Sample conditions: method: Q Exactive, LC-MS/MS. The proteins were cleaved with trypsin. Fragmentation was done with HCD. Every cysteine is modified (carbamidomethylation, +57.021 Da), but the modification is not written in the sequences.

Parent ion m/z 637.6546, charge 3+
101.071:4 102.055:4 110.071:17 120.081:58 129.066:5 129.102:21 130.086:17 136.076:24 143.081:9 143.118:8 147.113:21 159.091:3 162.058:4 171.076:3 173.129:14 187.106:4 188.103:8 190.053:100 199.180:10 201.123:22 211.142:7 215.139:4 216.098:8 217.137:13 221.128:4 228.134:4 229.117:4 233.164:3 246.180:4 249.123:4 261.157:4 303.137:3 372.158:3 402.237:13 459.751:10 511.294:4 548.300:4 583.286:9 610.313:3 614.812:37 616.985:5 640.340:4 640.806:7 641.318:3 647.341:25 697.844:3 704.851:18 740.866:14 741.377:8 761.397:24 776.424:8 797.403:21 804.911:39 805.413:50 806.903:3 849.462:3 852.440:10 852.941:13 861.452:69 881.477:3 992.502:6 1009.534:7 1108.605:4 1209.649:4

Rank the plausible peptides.
[+42.0106]-M[+15.9949]LSLDFLDDVRRMNK (near certain)

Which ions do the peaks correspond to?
{"imm F": 120.081, "y1-H2O": 129.102, "y1-NH3": 130.086, "y1": 147.113, "a1": 162.058, "int(LS-CO)": 173.129, "b1": 190.053, "int(LS)": 201.123, "int(LD)": 229.117, "y2": 261.157, "b2": 303.137, "b3-H2O": 372.158, "y6^2+": 402.237, "y7^2+": 459.751, "y4": 548.300, "y10^2+": 647.341, "y11^2+": 704.851, "y12^2+": 761.397, "y13^2+": 804.911, "y13^2+ isotope": 805.413, "y14-H2O^2+": 852.440, "y14-NH3^2+": 852.941, "y14^2+": 861.452}